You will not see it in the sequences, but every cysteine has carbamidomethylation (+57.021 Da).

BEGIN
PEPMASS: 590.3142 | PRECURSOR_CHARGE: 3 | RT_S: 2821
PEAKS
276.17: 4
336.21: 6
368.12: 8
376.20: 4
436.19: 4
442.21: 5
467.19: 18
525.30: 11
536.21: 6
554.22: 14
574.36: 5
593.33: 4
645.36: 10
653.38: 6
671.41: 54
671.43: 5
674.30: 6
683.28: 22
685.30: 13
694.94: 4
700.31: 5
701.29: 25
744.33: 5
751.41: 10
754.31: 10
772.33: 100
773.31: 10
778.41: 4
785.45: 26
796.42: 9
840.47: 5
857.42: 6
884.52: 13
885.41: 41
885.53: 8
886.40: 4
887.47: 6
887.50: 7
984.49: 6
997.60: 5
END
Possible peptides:
- DHDVSFAIVNPSLLNK, 0.99
Theoretical neutral mass: 1767.9155 Da
Intensity explained: 74%
Neutral mass: 1767.921 Da
Stretches of unproven order: D1-D3, S12-K16
Ion assignments:
772.33: b7
671.41: y6
885.41: b8
785.45: y7
701.29: b6
683.28: b6-H2O
467.19: b4
554.22: b5
884.52: y8
525.30: int PSLLN
754.31: b7-H2O
368.12: b3
336.21: y6²⁺
857.42: a8
536.21: b5-H2O
984.49: b9
997.60: y9
744.33: a7
574.36: y5

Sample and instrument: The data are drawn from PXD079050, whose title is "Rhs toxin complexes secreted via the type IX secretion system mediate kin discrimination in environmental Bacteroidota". Sample source (organism): Chryseobacterium nematophagum. The sample: material: culture supernatant (secreted proteins); time: overnight culture; extract: TCA precipitation. Enzyme used for proteolysis: trypsin. The data come from timsTOF HT.